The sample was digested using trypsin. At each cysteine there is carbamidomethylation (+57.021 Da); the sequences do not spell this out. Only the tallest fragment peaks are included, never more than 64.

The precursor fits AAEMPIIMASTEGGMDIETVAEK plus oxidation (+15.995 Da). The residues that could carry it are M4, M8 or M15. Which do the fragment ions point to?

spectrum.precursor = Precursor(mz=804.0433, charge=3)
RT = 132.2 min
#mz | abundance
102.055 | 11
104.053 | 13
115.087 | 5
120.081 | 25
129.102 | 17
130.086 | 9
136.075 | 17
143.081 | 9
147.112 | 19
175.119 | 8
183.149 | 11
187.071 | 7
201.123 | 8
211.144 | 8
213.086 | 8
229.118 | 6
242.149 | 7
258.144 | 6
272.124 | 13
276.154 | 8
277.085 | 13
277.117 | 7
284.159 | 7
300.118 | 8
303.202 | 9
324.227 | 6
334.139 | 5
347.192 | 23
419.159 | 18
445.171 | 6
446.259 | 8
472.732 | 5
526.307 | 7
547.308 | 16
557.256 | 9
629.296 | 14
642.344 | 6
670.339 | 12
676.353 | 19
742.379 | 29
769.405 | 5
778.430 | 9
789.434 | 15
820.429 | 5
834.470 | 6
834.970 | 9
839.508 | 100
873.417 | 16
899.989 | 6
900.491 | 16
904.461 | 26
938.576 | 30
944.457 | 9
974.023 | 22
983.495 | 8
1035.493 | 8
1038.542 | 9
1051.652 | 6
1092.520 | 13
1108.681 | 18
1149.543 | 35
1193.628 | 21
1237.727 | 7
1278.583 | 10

A fit to b4 at 419.159, b6 at 629.296 and b7 at 742.379 is obtained with M4 and not with M8. Checked against b4 at 419.159, b7 at 742.379 and y11 at 1149.543: M4 fits, no fit for M15. The site of modification is M4; the peptide is AAEM[Oxidation]PIIMASTEGGMDIETVAEK.

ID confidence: 99%
Explained peaks: {"Imm-E": 102.055, "Imm-M": 104.053, "a2": 115.087, "y1-H2O": 129.102, "y1-NH3": 130.086, "b2": 143.081, "y1": 147.112, "int(PI-CO)": 183.149, "int(EG)": 187.071, "int(TV)": 201.123, "int(PI)": 211.144, "int(DI)": 229.118, "y2-H2O": 258.144, "b3": 272.124, "y2": 276.154, "int(EM[Oxidation])": 277.085, "int(PII)": 324.227, "y3": 347.192, "b4": 419.159, "int(AEM[Oxidation]P)": 445.171, "y4": 446.259, "int(PIIMA)": 526.307, "y5": 547.308, "b6": 629.296, "y6": 676.353, "b7": 742.379, "y7": 789.434, "b8": 873.417, "y8": 904.461, "b9": 944.457, "y9": 1035.493, "y10": 1092.520, "y11": 1149.543, "y12": 1278.583}